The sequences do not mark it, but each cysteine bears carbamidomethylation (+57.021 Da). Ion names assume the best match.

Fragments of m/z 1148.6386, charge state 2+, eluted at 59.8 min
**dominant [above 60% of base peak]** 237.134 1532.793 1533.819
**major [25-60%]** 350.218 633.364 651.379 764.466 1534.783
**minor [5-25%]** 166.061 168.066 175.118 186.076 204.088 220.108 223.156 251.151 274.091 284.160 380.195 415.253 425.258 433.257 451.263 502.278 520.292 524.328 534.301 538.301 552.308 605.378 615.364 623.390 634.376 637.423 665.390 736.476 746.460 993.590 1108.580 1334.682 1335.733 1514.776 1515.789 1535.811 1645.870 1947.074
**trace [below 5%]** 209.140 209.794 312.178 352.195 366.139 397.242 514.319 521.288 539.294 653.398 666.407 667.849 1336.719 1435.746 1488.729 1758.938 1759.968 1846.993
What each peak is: 175.118 [y1+] | 209.140 [a2+] | 223.156 [int. HI-CO] | 237.134 [b2+] | 251.151 [int. HI] | 312.178 [y2+] | 350.218 [b3+] | 352.195 [int. HIT] | 415.253 [int. ITSL] | 425.258 [y3+] | 433.257 [b4-H2O+] | 451.263 [b4+] | 520.292 [b5-H2O+] | 524.328 [y4+] | 538.301 [b5+] | 623.390 [a6+] | 633.364 [b6-H2O+] | 637.423 [y5+] | 651.379 [b6+] | 667.849 [y11++] | 746.460 [b7-H2O+] | 764.466 [b7+] | 993.590 [y8+] | 1334.682 [y11+] | 1435.746 [y12+] | 1514.776 [y13-H2O+] | 1515.789 [y13-NH3+] | 1532.793 [y13+] | 1645.870 [y14+] | 1947.074 [y17+]
Leading candidate: VHITSLLPTPEDNLEIVLHR
Probability: 0.99
Other possibilities: none
Molecular formula: C103H170N28O31
Theoretical neutral mass: 2295.2587 Da
Precursor mass error: +1.7 ppm
Protein match: Glycodelin (PAEP, P09466)
Taxon: Homo sapiens
Order taken from the database: V1-H2, P10-D12, N13-E15

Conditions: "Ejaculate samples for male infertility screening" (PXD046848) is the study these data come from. The sample comes from Homo sapiens. The sample: material: seminal plasma; clinical group: healthy normozoospermic fertile. The proteins were cleaved with trypsin. Acquisition instrument: Q Exactive HF.